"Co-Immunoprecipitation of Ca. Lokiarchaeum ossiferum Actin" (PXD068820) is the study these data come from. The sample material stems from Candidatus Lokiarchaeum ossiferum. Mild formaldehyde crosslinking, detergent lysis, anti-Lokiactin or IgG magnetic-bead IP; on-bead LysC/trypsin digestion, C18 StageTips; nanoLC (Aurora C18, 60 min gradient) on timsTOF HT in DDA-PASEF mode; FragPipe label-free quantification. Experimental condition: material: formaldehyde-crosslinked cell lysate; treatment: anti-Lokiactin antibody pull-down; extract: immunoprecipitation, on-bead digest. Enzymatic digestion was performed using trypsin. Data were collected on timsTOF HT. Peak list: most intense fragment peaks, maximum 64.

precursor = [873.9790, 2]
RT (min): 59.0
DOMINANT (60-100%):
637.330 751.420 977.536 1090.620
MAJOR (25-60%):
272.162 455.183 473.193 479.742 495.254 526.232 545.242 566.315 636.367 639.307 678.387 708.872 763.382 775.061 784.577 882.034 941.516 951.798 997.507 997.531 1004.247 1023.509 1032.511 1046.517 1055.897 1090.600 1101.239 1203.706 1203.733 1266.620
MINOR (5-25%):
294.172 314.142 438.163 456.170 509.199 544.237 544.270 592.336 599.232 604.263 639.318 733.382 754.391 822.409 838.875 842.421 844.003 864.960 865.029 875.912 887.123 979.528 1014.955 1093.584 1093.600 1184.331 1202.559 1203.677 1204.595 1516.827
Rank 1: ETNQAILNIIAASNFK
Match confidence: 0.99
Modifications: none; Calculated monoisotopic mass: 1745.9312 Da; Mass error: +7.0 ppm; Intensity explained: 35%; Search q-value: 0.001; Neutral mass: 1745.943 Da; Order not shown by the fragments: E1-T2, N3-Q4, N8-I9, S13-K16
Assignments:
| m/z | ion |
|---|---|
| 495.254 | y4 |
| 637.330 | y6 |
| 977.536 | y9 |
| 1090.620 | y10 |
| 1203.706 | y11 |
| 1516.827 | y14 |
| 473.193 | b4 |
| 544.237 | b5 |
| 997.531 | b9 |
| 733.382 | y7-17 |
| 455.183 | b4-18 |
| 456.170 | b4-17 |
| 526.232 | b5-18 |
| 639.307 | b6-18 |
| 979.528 | b9-18 |
| 1093.584 | b10-17 |
| 864.960 | precursor-18^2 |
| 314.142 | internal-NQA |